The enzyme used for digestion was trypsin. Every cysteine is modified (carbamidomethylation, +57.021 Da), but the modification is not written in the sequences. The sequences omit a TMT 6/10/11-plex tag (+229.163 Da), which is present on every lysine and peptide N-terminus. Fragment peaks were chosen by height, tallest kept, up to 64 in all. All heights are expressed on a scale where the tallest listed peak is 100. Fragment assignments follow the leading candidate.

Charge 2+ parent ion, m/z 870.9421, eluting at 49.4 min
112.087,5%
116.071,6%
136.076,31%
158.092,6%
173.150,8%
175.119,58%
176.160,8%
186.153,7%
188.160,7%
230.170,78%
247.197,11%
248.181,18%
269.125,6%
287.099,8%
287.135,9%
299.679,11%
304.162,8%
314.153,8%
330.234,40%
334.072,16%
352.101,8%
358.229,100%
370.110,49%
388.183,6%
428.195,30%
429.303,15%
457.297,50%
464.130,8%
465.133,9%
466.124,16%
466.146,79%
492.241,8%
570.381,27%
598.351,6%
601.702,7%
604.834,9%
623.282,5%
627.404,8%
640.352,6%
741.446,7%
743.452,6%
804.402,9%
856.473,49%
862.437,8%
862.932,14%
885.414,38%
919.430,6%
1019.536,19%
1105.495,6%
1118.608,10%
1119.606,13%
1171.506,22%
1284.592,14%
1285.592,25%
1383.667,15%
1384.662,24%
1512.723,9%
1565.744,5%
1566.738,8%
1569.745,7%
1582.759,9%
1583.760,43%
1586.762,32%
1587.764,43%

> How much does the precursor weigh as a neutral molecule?
The m/z less the proton mass (1.00728), all multiplied by 2, is 1739.870 Da.

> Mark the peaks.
{"y1 +R": 175.119, "y2 +E": 304.162, "y4 +ST": 492.241, "y5 +M": 623.282, "y7 +YV": 885.414, "y10 +GND": 1171.506, "y11 +L": 1284.592, "y12 +V": 1383.667, "b1 +Q": 358.229, "b2 +V": 457.297, "b3 +L": 570.381, "b4 +G": 627.404, "b5 +N": 741.446, "b6 +D": 856.473, "b7 +Y": 1019.536, "b8 +V": 1118.608, "y1-NH3": 158.092, "y2-NH3": 287.135, "y3-NH3": 388.183, "a1": 330.234, "a2": 429.303, "prec-NH3 2+": 862.437, "internal-GND": 287.099, "imm R-NH3": 112.087, "imm Y": 136.076, "intact tag": 230.170, "prec-NH3 2+ M+1": 862.932, "b8 M+1": 1119.606, "y12 M+1": 1384.662}

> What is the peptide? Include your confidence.
- QVLGNDYVMSTER	firm

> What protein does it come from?
Phycobilisome rod linker polypeptide (Synpcc7942_1049, Q31PE0), residues 42 to 54.